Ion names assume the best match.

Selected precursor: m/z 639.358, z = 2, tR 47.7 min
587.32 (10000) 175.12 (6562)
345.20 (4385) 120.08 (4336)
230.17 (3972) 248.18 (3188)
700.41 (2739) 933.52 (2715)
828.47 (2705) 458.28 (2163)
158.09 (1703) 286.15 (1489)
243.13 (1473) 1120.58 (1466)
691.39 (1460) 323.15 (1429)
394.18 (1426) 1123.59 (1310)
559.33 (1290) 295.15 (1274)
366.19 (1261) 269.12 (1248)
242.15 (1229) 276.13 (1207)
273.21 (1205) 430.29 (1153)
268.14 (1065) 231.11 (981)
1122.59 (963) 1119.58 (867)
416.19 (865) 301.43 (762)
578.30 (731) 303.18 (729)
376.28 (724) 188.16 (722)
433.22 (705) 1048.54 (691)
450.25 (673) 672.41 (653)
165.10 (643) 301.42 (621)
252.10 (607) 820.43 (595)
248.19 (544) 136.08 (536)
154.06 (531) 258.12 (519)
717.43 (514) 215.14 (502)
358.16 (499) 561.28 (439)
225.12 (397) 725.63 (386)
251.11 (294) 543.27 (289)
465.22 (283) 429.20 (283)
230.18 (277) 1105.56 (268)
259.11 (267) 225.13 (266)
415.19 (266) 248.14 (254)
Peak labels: 120.08 Imm-F | 158.09 y1-NH3 | 175.12 y1 | 215.14 internal-IE-CO | 225.12 internal-IE-H2O | 230.17 tag ion | 242.15 internal-IQ | 243.13 internal-IE | 248.14 internal-QF-CO | 276.13 internal-QF | 286.15 y2-NH3 | 303.18 y2 | 345.20 b1 | 430.29 a2 | 433.22 y3-NH3 | 450.25 y3 | 458.28 b2 | 559.33 a3 | 561.28 y4-NH3 | 578.30 y4 | 587.32 b3 | 672.41 a4 | 691.39 y5 | 700.41 b4 | 820.43 y6 | 828.47 b5 | 933.52 y7
Top hit: [TMT6plex]-DIEIQFQR
Certainty: confident
Not ruled out: n/a
Modifications: a TMT 6/10/11-plex tag on the N-terminus
Theoretical neutral mass: 1276.6978 Da
Share of listed intensity explained: 66%
Bonds covered: 7 of 7
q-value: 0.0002
Protein: Rho guanine nucleotide exchange factor TIAM2 (Tiam2, Q6ZPF3)
Position in protein: 1608-1615
Neutral mass: 1276.701 Da
Residues whose order the peaks leave open: none

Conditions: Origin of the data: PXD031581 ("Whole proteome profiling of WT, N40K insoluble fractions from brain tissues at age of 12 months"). The biological material was derived from Mus musculus. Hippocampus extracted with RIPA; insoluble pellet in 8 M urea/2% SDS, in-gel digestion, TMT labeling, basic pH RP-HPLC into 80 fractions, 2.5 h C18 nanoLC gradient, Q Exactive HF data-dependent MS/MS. Sample conditions: run type: fraction series; material: hippocampus; time: 12 months of age; extract: RIPA-insoluble fraction (8 M urea, 2% SDS); tmt mix: wild type and N40K transgenic; fraction: 36. The protein sample was treated with trypsin for digestion. Fragmentation by HCD; spectra measured on Q Exactive HF.